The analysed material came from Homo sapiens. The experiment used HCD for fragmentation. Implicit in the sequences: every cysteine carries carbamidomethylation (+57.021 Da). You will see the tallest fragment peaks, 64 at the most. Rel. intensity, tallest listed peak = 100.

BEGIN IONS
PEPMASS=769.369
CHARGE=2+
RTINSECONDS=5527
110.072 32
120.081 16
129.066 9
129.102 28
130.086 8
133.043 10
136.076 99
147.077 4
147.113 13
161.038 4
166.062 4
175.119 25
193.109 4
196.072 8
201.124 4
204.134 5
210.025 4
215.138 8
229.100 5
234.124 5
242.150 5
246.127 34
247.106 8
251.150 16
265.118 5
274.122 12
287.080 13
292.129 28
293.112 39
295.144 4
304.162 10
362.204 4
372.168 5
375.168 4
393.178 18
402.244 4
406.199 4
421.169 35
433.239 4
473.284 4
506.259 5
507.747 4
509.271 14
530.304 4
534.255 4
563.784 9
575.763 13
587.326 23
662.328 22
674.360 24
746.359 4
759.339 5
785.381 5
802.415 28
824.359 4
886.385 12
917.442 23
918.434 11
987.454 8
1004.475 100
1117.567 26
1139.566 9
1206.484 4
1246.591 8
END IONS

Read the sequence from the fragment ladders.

A neutral mass of 1536.723 Da follows from the precursor at m/z 769.369 with charge 2+.

Take water plus a proton (19.018) as the start and read the y series from the C-terminus:
y1 175.119: +156.101 = R
y? 402.244: +227.125 = a gap consistent with A + R, or L/I + N, or Q + V
y? 473.284: +71.040 = A
y? 530.304: +57.020 = G
y? 587.326: +57.022 = G
y? 674.360: +87.034 = S
y? 802.415: +128.055 = Q
y? 917.442: +115.027 = D
y? 1004.475: +87.033 = S
y? 1117.567: +113.092 = L/I
y? 1246.591: +129.024 = E
Gap from the last y ion to MH+: 291.14 = a gap consistent with K + Y, or Q + Y

b ions, from the N-terminus, starting at a proton (1.007):
b? 129.066: +128.059 = a gap consistent with Q, or A + G
b? 292.129: +163.063 = Y
b? 421.169: +129.040 = E
b? 534.255: +113.086 = L/I

Partial sequence: [128.059 Da]YELSDQSGGA[227.125 Da]R. I and L are not distinguished.

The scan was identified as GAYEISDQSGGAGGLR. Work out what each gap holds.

128.059: GA, 128.059 by calculation
227.125: GGL, 227.127 by calculation
Peptide mass: 1536.717 Da (calculated).

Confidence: near certain
What each peak is:
- b(2), 129.066
- immonium Y, 136.076
- y(1), 175.119
- IS internal, 201.124
- YE-CO internal, 265.118
- b(3)-H2O, 274.122
- b(3), 292.129
- YE internal, 293.112
- a(4), 393.178
- y(4), 402.244
- YEI internal, 406.199
- b(4), 421.169
- y(5), 473.284
- a(5), 506.259
- y(6), 530.304
- b(5), 534.255
- y(7), 587.326
- y(8), 674.360
- y(9)-NH3, 785.381
- y(9), 802.415
- y(10), 917.442
- y(11)-NH3, 987.454
- y(11), 1004.475
- y(12), 1117.567
- y(13), 1246.591